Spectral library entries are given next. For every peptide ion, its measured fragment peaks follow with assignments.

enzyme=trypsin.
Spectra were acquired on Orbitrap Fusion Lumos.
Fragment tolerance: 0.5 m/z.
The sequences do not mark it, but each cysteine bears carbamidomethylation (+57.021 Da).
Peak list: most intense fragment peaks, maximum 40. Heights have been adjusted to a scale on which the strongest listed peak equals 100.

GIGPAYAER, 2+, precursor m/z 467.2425
```
155.1 | 5
171.2 | 5 = b2
175.2 | 4 = y1
226.2 | 6
228.2 | 3 = b3
270.2 | 3
304.2 | 3 = y2
322.3 | 2
353.9 | 35 = y6^2+
361.2 | 4
373.4 | 6
375.3 | 14 = y3
382.4 | 20 = y7^2+
389.3 | 3
418.3 | 2
429.2 | 2
432.3 | 2
439.2 | 2
443.6 | 4
449.5 | 3
451.4 | 2
458.5 | 33 = precursor-H2O^2+
461.2 | 3
474.4 | 3
507.4 | 2
521.4 | 2
531.3 | 2 = a6
538.3 | 40 = y4
549.1 | 2
589.2 | 3
609.4 | 50 = y5
616.4 | 2
619.4 | 2
635.5 | 2
637.4 | 2
651.6 | 3
706.4 | 25 = y6
746.4 | 4 = y7-NH3
753.5 | 3
763.4 | 100 = y7
```
Posterior probability: 99%